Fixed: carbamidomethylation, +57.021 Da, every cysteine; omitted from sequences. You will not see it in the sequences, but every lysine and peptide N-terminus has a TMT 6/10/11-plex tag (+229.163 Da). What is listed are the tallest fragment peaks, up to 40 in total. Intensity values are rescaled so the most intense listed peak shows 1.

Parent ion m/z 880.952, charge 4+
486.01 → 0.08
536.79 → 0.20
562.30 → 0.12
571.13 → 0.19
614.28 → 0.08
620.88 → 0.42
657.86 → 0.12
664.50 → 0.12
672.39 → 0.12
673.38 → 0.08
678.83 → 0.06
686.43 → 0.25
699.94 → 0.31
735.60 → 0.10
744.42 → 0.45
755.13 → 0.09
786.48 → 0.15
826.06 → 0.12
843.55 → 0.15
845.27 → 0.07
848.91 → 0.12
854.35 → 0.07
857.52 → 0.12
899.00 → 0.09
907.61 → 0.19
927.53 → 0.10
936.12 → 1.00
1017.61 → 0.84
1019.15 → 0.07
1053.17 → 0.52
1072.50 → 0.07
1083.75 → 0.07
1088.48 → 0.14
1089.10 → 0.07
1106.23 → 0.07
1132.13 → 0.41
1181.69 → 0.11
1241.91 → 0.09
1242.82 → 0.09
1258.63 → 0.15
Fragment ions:
y6 2+ 486.01
y7 +L 1083.75
y8 2+ +G 571.13
y9 2+ +S 614.28
y10 2+ +S 657.86
y11 2+ +G 686.43
y13 2+ +SL 786.48
y14 2+ +N 843.55
y15 2+ +Q 907.61
y16 2+ +G 936.12
y17 2+ +Y 1017.61
y17 3+ 678.83
y18 2+ +A 1053.17
y19 2+ +A 1088.48
y20 2+ +S 1132.13
y21 2+ +V 1181.69
b4 672.39
b6 +GQ 857.52
b8 +NT 1072.50
b8 2+ 536.79
b10 +SV 1258.63
b13 2+ +SAA 744.42
b14 2+ +Y 826.06
b15 2+ +G 854.35
b18 2+ +QNS 1019.15
y20 3+ or y4 755.13
Rank 1: QTNVGQNTSVSAAYGQNSLGSSGLSQQHNK (confidence 0.98)
Modifications: only the fixed ones; Formula: C140[13C]8H240N44[15N]2O53; Explained intensity: 76%; Backbone bonds with an ion: 19 of 29; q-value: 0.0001; From protein: Mastermind-like protein 1 (MAML1, Q92585); Location: 784-813; Taxon: Homo sapiens; Residues the ladder does not order: Q1-V4, G5-Q6, N7-T8, S25-K30

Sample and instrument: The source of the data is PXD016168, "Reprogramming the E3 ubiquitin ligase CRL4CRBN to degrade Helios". The specimen is from Homo sapiens. The proteins underwent trypsin digestion. Precursors were fragmented using CID; instrument: Orbitrap Fusion Lumos. Fragment tolerance: 0.5 m/z.